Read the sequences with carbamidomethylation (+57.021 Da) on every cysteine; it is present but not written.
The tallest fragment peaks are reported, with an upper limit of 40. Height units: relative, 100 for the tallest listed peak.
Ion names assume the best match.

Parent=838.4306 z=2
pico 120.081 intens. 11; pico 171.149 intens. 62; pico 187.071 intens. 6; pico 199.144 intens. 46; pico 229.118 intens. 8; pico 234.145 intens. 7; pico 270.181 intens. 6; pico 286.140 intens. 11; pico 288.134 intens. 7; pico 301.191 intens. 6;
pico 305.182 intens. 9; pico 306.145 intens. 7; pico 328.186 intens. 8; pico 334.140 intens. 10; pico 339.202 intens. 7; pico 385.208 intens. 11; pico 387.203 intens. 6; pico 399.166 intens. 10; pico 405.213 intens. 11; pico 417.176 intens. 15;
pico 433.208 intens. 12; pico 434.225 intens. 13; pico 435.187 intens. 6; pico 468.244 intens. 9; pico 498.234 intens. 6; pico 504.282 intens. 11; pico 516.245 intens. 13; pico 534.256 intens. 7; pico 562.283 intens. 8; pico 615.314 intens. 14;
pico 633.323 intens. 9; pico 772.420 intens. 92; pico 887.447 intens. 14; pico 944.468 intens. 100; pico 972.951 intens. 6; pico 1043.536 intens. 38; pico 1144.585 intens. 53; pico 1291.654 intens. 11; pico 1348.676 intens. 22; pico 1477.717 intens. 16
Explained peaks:
* 944.468 = y9
* 772.420 = y7
* 171.149 = a2
* 1144.585 = y11
* 199.144 = b2
* 1043.536 = y10
* 1348.676 = y13
* 1477.717 = y14
* 887.447 = y8
* 615.314 = b6-H2O
* 434.225 = y4
* 433.208 = internal VEGF
* 286.140 = internal VEG
* 385.208 = b4
* 1291.654 = y12
* 120.081 = Imm-F
* 405.213 = internal GFTV
* 334.140 = internal EGF
* 305.182 = y3
* 468.244 = internal PLQE
* 633.323 = b6
* 562.283 = y5
* 229.118 = internal VE
* 328.186 = b3
* 306.145 = internal GFT
* 288.134 = internal GFT-H2O
* 234.145 = y2
* 339.202 = internal PLQ
* 187.071 = internal EG
* 435.187 = internal EGFT
ID: VVEGFTVGDPLQEASK
Probability correct: 0.99
Next best: nothing close
Chemical formula: C74H118N18O26
Precursor mass error: +0.1 ppm
Matched intensity: 88%
Bond coverage: 12 of 15
Taxon: Cupriavidus necator
Precursor neutral mass: 1674.847 Da
Order taken from the database: P10-L11, S15-K16

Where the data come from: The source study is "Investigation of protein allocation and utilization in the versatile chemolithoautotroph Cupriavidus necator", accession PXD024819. Source organism: Cupriavidus necator H16. Sample conditions: strain: H16 (DSM 428); genome: GCA_000009285.2; material: whole cells; setting: chemostat steady state; medium: minimal medium, ammonium limitation (fructose carbon source); dilution rate: 0.20 per hour. Proteins were cut into peptides with trypsin. Fragmentation was carried out by HCD, with Q Exactive HF as the instrument.